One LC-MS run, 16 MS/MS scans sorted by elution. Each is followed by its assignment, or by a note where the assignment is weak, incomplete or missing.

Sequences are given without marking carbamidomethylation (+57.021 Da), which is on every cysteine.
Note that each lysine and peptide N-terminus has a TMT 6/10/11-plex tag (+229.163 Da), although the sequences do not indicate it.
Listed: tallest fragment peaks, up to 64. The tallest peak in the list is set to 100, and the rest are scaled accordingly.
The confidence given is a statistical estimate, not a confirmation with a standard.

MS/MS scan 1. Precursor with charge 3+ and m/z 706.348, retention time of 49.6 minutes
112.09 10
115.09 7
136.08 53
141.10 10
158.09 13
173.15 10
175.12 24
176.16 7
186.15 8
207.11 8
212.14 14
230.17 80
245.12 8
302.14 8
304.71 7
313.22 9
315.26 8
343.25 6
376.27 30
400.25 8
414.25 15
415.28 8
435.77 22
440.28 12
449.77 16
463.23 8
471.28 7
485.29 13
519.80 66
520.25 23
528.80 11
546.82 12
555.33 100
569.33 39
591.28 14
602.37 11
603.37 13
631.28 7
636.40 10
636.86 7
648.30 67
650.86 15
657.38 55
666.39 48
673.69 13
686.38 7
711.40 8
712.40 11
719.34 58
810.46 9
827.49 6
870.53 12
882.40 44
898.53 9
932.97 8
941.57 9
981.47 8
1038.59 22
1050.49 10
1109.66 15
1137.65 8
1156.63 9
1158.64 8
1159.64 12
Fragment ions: tag ion 230.17, y8 648.30, b9-H3PO4^2 519.80, y9 719.34, immonium Y 136.08, y10 882.40, b10-H3PO4^2 569.33, y1 175.12, y6 520.25, b9-H3PO4 1038.59, b7^2 449.77, b11-H3PO4^2 650.86, b6^2 414.25, y7 591.28, y1-NH3 158.09, precursor-H3PO4^3 673.69, b8^2 485.29, a7 870.53, b2-NH3 440.28, y12-H3PO4 1050.49, immonium R-NH3 112.09, b4-NH3 636.40, b7 898.53, b6-NH3 810.46, y11 981.47, y2-NH3 245.12, b10-H3PO4 1137.65, y3-NH3 302.14, y5 463.23, y8-NH3 631.28, b12-H3PO4^2 686.38, b6 827.49
Likeliest peptide: ARPVSSAAS[+79.9663]VYAGAGGSGSR
Confidence: secure
Close rivals: none found

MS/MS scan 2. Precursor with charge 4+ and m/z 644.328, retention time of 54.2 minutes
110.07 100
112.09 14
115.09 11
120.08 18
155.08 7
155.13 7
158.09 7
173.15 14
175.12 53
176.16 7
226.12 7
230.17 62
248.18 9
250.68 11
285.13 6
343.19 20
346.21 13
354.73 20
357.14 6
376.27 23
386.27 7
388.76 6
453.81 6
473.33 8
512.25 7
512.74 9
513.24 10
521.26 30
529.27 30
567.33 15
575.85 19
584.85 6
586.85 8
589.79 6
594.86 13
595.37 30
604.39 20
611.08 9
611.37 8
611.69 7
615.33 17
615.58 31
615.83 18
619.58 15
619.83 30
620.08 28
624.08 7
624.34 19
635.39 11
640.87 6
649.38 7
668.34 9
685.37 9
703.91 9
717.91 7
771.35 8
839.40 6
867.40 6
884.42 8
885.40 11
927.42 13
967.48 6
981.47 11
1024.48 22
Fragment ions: immonium H 110.07, tag ion 230.17, y1 175.12, y9^2 521.26, y4 529.27, precursor-H3PO4^4 13C 619.83, precursor-H3PO4^4 13C2 620.08, y9-NH3 1024.48, y5^2 343.19, b4-H3PO4^2 354.73, b8-H3PO4^2 575.85, immonium F 120.08, b8-H2O^2 615.83, precursor-H3PO4^4 619.58, immonium R-NH3 112.09, y8-NH3 927.42, int(PGSDR) 513.24, y5 685.37, y9-NH3^2 512.74, y5-NH3 668.34, y13^2 771.35, b9-H3PO4^2 649.38, b10-H3PO4^2 717.91, int(PG) 155.08, int(PQ) 226.12, y1-NH3 158.09, b1 386.27, y4-NH3 512.25, y10^2 589.79, int(FH) 285.13, y17-H3PO4^2 967.48, int(PGSD) 357.14
Likeliest peptide: RRPS[+79.9663]LLSEFHPGSDRPQER with an M+1 precursor
Confidence: probable
Close rivals: none found

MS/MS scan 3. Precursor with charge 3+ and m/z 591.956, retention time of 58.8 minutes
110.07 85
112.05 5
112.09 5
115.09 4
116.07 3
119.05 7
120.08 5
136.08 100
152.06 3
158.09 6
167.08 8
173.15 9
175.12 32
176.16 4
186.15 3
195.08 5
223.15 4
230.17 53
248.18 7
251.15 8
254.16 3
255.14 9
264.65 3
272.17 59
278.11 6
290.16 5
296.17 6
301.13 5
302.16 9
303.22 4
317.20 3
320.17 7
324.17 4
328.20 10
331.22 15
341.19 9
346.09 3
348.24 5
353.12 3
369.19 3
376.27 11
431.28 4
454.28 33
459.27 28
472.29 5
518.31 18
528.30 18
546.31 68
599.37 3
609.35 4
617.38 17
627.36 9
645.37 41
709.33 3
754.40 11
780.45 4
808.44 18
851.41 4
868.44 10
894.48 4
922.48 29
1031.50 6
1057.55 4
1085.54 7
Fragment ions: immonium Y 136.08, immonium H 110.07, b3 546.31, y2 272.17, tag ion 230.17, b4 645.37, y4-H3PO4 454.28, y1 175.12, b6 922.48, b2 459.27, a3 518.31, b5 808.44, b3-H2O 528.30, a4 617.38, b1 331.22, y6-H3PO4 754.40, y7-H3PO4 868.44, y3-H3PO4 341.19, y2-NH3 255.14, b4-H2O 627.36, int(HL) 251.15, b7 1085.54, y5-H3PO4^2 296.17, y1-NH3 158.09, int(YN) 278.11, y8-H3PO4 1031.50, immonium R-NH3 112.09, int(YH) 301.13, a6 894.48, a5 780.45, a7 1057.55, a1 303.22, a2 431.28, int(HL-CO) 223.15, y2-H2O 254.16
Likeliest peptide: TQSVYNYHLS[+79.9663]PR
Confidence: secure
Close rivals: none found

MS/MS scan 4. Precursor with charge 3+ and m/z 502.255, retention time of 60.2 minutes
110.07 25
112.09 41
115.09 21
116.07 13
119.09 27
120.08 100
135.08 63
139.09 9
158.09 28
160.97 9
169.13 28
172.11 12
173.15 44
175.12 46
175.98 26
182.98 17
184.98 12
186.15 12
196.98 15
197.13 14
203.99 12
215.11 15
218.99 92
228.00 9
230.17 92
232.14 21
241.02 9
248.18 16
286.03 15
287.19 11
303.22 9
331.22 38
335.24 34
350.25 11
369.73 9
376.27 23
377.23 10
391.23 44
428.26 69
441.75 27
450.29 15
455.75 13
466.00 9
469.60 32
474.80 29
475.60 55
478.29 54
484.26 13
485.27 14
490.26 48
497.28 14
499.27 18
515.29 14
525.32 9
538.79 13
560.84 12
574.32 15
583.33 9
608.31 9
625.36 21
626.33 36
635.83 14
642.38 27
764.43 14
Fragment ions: immonium F 120.08, tag ion 230.17, y4 428.26, b2 478.29, b6-H3PO4^2 490.26, y1 175.12, b4^2 391.23, immonium R-NH3 112.09, b1 331.22, y6-H3PO4 626.33, precursor-H3PO4^3 469.60, y1-NH3 158.09, y2 232.14, b3 625.36, y2-NH3 215.11, a2 450.29, y5-H3PO4 497.28, b4-NH3 764.43, b7-H3PO4^2 538.79, b5^2 455.75, a1 303.22
Likeliest peptide: TFFRES[+79.9663]PVGR
Confidence: secure
Close rivals: none found

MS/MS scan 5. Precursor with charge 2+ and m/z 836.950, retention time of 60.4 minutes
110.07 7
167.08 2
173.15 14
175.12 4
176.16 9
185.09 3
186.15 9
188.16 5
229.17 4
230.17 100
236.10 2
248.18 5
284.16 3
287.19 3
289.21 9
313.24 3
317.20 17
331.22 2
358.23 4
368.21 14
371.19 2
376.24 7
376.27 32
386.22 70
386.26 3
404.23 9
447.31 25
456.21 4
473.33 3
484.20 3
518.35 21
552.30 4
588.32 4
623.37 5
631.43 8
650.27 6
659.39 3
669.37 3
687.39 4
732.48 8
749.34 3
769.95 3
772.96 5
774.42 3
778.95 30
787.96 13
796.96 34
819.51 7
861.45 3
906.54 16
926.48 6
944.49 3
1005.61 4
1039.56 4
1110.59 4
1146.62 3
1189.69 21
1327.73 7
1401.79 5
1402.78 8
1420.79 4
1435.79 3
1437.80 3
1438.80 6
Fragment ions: tag ion 230.17, b2-H3PO4 386.22, y1 376.27, y2 447.31, y10 1189.69, y3 518.35, b1 317.20, y7 906.54, precursor-H3PO4^2 787.96, a1 289.21, y5 732.48, y4 631.43, y6 819.51, b4-H2O 650.27, a2 456.21, y8 1005.61, int(PSV) 284.16, b2 484.20, int(PS) 185.09, b5-H3PO4 669.37, b8-H3PO4 944.49, b5-H2O 749.34, int(PSVS) 371.19, int(PS-H2O) 167.08
Likeliest peptide: SS[+79.9663]PSVSSTLAAK
Confidence: secure
Close rivals: none found

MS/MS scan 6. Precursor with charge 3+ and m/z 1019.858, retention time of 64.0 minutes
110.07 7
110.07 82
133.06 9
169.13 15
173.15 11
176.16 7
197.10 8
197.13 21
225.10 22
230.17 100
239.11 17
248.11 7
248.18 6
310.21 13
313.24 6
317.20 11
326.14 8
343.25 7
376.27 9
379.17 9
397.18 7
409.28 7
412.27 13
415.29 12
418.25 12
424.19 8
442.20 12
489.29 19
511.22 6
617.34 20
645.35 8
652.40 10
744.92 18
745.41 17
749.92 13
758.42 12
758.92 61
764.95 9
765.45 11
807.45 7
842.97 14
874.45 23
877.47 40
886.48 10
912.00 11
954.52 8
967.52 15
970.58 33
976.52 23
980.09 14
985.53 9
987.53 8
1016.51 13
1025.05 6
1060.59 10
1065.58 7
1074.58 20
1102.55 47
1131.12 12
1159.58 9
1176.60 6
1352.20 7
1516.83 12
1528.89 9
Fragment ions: tag ion 230.17, immonium H 110.07, b10^2 758.92, b8 1102.55, b13-H2O^2 877.47, b6 874.45, b15-H3PO4^2 976.52, int(SH) 225.10, int(PV) 197.13, b17-H3PO4^2 1074.58, b4 617.34, b3 489.29, int(HT) 239.11, b5 745.41, int(PV-CO) 169.13, b12^2 842.97, b10-H2O^2 749.92, int(PVI) 310.21, b15-H2O^2 1016.51, b18-H3PO4^2 1131.12, b10 1516.83, b2 418.25, y4 442.20, int(GK) 415.29, b1 317.20, b13^2 886.48, y1 133.06, b9 1159.58, y4-H2O 424.19, b7 987.53, int(SHT) 326.14, int(SH-CO) 197.10, b11^2 807.45, int(PVIV) 409.28, int(ASHT) 397.18, y5-H2O 511.22, b16-H3PO4^2 1025.05
Likeliest peptide: STAQQELDGKPASPT[+79.9663]PVIVASHTAN
Confidence: uncertain
Close rivals: STAQQELDGKPASPTPVIVAS[+79.9663]HTAN (outside chance); STAQQELDGKPAS[+79.9663]PTPVIVASHTAN (outside chance)
The site of the modification is ambiguous.

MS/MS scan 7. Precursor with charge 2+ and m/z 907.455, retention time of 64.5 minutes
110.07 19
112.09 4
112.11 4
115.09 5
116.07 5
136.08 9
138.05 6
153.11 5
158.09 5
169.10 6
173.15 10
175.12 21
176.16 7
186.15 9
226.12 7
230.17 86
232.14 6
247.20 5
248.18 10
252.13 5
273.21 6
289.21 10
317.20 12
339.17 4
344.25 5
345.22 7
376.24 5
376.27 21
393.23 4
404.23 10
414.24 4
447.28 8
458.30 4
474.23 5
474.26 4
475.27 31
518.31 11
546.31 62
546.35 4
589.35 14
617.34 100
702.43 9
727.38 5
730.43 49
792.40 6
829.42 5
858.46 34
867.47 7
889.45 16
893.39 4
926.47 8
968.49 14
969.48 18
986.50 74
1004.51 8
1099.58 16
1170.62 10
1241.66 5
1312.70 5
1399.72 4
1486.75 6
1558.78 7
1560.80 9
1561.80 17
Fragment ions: b5 617.34, tag ion 230.17, y10-H3PO4 986.50, b4 546.31, b6 730.43, precursor-H3PO4^2 858.46, b3 475.27, y1 175.12, y11-H3PO4 1099.58, y9-H3PO4 889.45, a5 589.35, b1 317.20, a4 518.31, a1 289.21, y12-H3PO4 1170.62, b2 404.23, immonium Y 136.08, a6 702.43, a3 447.28, y3 345.22, y2 232.14, y8-H3PO4 792.40, y1-NH3 158.09, y13-H3PO4 1241.66, y14-H3PO4 1312.70, a2 376.24, int(PPG) 252.13, y4-H2O 414.24, y15-H3PO4 1399.72, immonium R-NH3 112.09
Likeliest peptide: SSAAALPPGS[+79.9663]YASLGR
Confidence: uncertain
Close rivals: SSAAALPPGSYAS[+79.9663]LGR (uncertain)
The site of the modification is ambiguous.

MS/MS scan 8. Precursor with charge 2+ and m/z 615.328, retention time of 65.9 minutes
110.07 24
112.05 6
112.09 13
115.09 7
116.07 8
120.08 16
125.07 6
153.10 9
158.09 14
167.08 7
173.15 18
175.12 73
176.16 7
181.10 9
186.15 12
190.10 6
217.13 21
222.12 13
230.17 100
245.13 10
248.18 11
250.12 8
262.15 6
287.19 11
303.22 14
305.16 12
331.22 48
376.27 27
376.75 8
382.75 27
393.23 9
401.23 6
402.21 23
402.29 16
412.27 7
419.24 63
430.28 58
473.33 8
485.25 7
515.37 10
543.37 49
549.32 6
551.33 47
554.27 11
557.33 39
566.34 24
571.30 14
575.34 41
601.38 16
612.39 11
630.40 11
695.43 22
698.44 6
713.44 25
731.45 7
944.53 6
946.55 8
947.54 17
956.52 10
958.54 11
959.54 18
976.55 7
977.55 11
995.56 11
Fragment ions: tag ion 230.17, y1 175.12, y3 419.24, b2 430.28, b3 543.37, b1 331.22, b5-H3PO4 713.44, precursor-H3PO4^2 566.34, y3-NH3 402.21, int(PF-CO) 217.13, immonium F 120.08, a2 402.29, a1 303.22, y1-NH3 158.09, immonium R-NH3 112.09, y2-NH3 305.16, b4 630.40, b4-H2O 612.39, int(PF) 245.13, a3 515.37, b2-H2O 412.27, y7-H3PO4^2 401.23
Likeliest peptide: TVLST[+79.9663]PFR
Confidence: probable
Close rivals: none found

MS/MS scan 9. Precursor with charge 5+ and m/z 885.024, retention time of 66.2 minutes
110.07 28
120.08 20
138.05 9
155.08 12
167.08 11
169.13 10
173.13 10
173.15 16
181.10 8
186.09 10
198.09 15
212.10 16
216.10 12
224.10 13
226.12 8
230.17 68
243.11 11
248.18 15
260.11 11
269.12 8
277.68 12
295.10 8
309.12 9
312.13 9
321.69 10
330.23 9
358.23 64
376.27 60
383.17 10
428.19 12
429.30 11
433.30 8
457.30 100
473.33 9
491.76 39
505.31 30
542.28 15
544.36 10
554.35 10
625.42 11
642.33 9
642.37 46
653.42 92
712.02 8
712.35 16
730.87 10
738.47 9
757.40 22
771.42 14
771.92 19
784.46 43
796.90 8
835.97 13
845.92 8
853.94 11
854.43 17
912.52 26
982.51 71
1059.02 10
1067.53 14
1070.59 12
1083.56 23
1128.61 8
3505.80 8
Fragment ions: b2 457.30, b4 653.42, y6 982.51, tag ion 230.17, b1 358.23, y1 376.27, y3 642.37, b5 784.46, y6^2 491.76, y2 505.31, immonium H 110.07, b6 912.52, y7 1083.56, y4 757.40, immonium F 120.08, y13^2 13C 854.43, int(PGG) 212.10, int(SQ-H2O) 198.09, y7^2 542.28, y18-H3PO4^2 1067.53, int(PG) 155.08, b8 1070.59, int(SQ) 216.10, int(QN) 243.11, a4 625.42, a2 429.30, int(MQ) 260.11, y13^2 853.94, y3^2 321.69, int(QG) 186.09, b3 554.35, a1 330.23, y12-NH3^2 796.90, int(QP) 226.12
Likeliest peptide: QVPVMQGTGM[+15.9949]QGASIQGGSQPGGFS[+79.9663]PGQNQVTPQDHEK with an M+2 precursor
Confidence: probable
Close rivals: none found

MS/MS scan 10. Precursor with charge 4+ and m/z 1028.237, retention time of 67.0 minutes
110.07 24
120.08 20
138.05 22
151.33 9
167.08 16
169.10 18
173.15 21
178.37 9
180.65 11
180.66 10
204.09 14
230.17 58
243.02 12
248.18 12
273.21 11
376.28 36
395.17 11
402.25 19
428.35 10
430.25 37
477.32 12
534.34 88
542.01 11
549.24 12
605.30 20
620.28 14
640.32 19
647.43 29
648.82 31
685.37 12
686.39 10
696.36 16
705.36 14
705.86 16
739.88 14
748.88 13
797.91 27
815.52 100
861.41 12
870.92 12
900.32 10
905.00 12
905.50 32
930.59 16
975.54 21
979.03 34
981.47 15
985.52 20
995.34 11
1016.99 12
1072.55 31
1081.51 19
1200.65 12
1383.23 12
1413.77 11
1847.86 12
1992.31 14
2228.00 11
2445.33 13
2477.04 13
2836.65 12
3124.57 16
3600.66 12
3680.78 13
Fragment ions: y6 815.52, y3 534.34, tag ion 230.17, b2 430.25, y1 376.28, b11^2 648.82, b9 1072.55, y4 647.43, y16-H3PO4^2 797.91, immonium H 110.07, y7 975.54, b10^2 605.30, b8 985.52, immonium F 120.08, b20^2 1081.51, a2 402.25, int(AP) 169.10, b12-H2O^2 696.36, b12^2 13C 705.86, b18^2 981.47, b13-H2O^2 739.88, b12^2 705.36, b13^2 748.88, b19^2 1016.99, b16-NH3^2 870.92, b5 685.37, y2 477.32, y10 1200.65, a1 273.21
Likeliest peptide: AEPSAATQSHSISSSSFGAEPSAPGGGGS[+79.9663]PGACPALGTK with an M+1 precursor
Confidence: probable
Close rivals: none found

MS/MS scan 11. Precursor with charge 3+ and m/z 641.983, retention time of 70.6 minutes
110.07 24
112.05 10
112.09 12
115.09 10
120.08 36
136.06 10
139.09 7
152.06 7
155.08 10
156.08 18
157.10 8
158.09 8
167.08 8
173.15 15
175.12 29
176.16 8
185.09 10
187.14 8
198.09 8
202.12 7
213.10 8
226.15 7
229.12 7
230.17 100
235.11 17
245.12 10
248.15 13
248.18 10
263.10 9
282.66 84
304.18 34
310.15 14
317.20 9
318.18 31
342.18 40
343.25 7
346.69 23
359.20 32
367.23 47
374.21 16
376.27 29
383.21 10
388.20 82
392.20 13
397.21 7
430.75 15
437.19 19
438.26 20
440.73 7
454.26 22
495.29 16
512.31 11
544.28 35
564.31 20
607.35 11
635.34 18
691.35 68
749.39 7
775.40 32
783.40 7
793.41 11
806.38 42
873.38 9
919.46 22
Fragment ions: tag ion 230.17, b1 367.23, y1 175.12, immonium H 110.07, b2 495.29, b2^2 248.15, immonium R-NH3 112.09, b4^2 383.21, y1-NH3 158.09, y3^2 202.12
Likeliest peptide: HQRNLGMS[+79.9663]MRVER with an M+1 precursor
Confidence: outside chance
Close rivals: none found

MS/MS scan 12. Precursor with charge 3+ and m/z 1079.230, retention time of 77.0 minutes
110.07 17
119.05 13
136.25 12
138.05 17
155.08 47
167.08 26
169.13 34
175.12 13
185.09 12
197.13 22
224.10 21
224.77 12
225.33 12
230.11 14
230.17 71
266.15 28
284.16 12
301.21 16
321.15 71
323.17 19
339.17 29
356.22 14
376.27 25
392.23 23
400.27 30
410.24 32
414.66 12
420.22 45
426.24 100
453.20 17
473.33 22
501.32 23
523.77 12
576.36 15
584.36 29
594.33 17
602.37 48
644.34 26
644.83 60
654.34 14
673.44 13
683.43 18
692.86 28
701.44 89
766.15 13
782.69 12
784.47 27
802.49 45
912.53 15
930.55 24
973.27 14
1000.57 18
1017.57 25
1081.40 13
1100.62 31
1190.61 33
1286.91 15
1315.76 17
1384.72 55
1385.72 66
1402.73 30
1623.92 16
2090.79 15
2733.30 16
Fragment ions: y4 426.24, b5 701.44, tag ion 230.17, y13-H3PO4 13C 1385.72, y12-H3PO4^2 13C 644.83, y13-H3PO4 1384.72, b4 602.37, int(PG) 155.08, b6 802.49, int(PV-CO) 169.13, y11-H3PO4 1190.61, b9-H2O 1100.62, b2 400.27, int(PGPS) 339.17, b4-H2O 584.36, int(PSV-H2O) 266.15, y13-H3PO4^2 692.86, b6-H2O 784.47, y12-H3PO4^2 644.34, int(PS-H2O) 167.08, b8 1017.57, b7 930.55, b3 501.32, a3 473.33, int(PV) 197.13, b5-H2O 683.43, y6-H3PO4 594.33, int(PPEE) 453.20, b1 301.21, b7-H2O 912.53, int(TQ) 230.11, a5 673.44, y1 175.12, int(PSV) 284.16, int(PS) 185.09
Likeliest peptide: AVTTVTQSTPVPGPSVPPPEELQVS[+79.9663]PGPR with an M+2 precursor
Confidence: secure
Close rivals: none found

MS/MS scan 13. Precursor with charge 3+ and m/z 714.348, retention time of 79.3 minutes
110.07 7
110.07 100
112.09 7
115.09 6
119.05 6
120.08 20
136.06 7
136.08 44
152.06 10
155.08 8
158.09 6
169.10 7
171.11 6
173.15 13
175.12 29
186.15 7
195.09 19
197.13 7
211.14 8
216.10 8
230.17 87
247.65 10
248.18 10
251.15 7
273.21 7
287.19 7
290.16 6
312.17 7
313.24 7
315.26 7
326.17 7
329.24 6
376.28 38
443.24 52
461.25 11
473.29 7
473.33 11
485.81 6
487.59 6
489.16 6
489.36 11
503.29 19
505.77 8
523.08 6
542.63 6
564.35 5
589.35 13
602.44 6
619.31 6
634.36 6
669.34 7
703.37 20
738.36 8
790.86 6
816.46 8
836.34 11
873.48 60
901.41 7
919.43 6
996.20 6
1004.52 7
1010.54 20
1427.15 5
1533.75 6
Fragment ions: immonium H 110.07, tag ion 230.17, y8 873.48, b3-H3PO4 443.24, immonium Y 136.08, y1 175.12, y6 703.37, y9 1010.54, y4 503.29, int(HG) 195.09, b6-H2O 836.34, y9^2 505.77, y7 816.46, int(SQ) 216.10, b1 287.19, int(IH) 251.15, b5-H3PO4 669.34, immonium R-NH3 112.09, b7-H3PO4 919.43, int(GI) 171.11, y1-NH3 158.09
Likeliest peptide: GSS[+79.9663]PESYIHGIAESQLR with an M+1 precursor
Confidence: favoured
Close rivals: GS[+79.9663]SPESYIHGIAESQLR with an M+1 precursor (outside chance); GSSPES[+79.9663]YIHGIAESQLR with an M+1 precursor (outside chance)
The site of the modification is ambiguous.

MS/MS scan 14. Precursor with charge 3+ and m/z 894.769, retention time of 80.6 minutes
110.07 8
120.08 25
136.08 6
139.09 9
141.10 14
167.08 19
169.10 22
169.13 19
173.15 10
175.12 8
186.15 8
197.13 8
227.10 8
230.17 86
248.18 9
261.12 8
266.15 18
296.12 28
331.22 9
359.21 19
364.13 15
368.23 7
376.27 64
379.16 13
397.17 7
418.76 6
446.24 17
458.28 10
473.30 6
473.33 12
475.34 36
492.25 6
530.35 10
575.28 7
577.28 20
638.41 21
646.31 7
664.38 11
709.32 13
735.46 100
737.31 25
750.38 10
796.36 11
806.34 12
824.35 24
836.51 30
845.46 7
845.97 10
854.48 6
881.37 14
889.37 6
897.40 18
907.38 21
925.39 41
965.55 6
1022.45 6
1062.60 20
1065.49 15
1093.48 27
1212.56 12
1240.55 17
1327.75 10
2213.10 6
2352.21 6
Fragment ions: y4 735.46, tag ion 230.17, y1 376.27, y2 475.34, y5 836.51, b4 737.31, immonium F 120.08, y3 638.41, b6-H3PO4 907.38, b3 577.28, y7 1062.60, int(PV-CO) 169.13, b1 359.21, b2 446.24, a4 709.32, b5-H3PO4 806.34, y10-H2O^2 664.38, y10-H2O 1327.75, a1 331.22, int(PE) 227.10, int(PV) 197.13, int(PY) 261.12, y4^2 368.23, immonium Y 136.08, y6 965.55, y5^2 418.76
Likeliest peptide: ESMCS[+79.9663]TP[+15.9949]AFPVSPETPYVK with an M+1 precursor
Confidence: favoured
Close rivals: ESMCS[+79.9663]TPAFP[+15.9949]VSPETPYVK with an M+1 precursor (outside chance)
The site of the modification is ambiguous.

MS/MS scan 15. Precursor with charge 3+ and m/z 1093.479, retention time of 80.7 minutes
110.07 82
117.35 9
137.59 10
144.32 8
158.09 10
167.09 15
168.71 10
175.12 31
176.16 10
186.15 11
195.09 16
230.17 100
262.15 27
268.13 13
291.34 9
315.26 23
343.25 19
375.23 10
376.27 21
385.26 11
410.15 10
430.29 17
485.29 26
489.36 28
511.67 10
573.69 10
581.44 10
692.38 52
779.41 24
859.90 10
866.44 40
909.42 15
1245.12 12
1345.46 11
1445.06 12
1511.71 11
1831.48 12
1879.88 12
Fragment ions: tag ion 230.17, immonium H 110.07, b4 692.38, b6 866.44, y1 175.12, y2 262.15, b5 779.41, a1 315.26, b1 343.25, b2 430.29, int(GH) 195.09, int(GH-CO) 167.09, y8-H3PO4 909.42, b13 1511.71, y3 375.23, y1-NH3 158.09
Likeliest peptide: LSFDSSPTSSTDGHSSYGLDS[+79.9663]GFCTISR with an M+1 precursor
Confidence: uncertain
Close rivals: LSFDSSPTSSTDGHSSYGLDSGFCT[+79.9663]ISR with an M+1 precursor (outside chance)
The site of the modification is ambiguous.

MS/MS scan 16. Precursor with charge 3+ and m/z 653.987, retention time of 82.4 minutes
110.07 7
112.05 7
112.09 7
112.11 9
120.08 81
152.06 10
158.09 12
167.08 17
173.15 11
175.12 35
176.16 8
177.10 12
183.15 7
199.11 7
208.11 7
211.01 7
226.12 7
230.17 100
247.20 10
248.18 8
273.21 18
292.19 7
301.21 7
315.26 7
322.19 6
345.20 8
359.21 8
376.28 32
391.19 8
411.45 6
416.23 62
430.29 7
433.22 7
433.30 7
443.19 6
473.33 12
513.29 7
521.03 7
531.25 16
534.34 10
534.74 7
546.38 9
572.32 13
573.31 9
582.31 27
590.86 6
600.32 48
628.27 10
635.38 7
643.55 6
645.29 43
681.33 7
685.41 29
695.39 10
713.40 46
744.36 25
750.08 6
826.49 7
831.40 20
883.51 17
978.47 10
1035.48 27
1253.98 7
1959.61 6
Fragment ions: tag ion 230.17, immonium F 120.08, b2 416.23, b4 600.32, b5 713.40, y6-H3PO4 645.29, y1 175.12, a5 685.41, b4-H2O 582.31, y10-H3PO4 1035.48, y7-H3PO4 744.36, y8-H3PO4 831.40, a1 273.21, b7 883.51, y5-H3PO4 531.25, a4 572.32, y1-NH3 158.09, b5-H2O 695.39, y9-H3PO4 978.47, y3 391.19, b6 826.49, b3 513.29, b1 301.21, immonium R-NH3 112.09
Likeliest peptide: ADPSLLGFSVNAS[+79.9663]SER with an M+1 precursor
Confidence: probable
Close rivals: none found

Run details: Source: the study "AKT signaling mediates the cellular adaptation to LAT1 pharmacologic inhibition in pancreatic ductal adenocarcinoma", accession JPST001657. organism=Homo sapiens. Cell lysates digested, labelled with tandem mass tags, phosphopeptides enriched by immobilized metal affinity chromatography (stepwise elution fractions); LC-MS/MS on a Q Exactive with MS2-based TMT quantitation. Enzyme: trypsin. Which instrument? Q Exactive.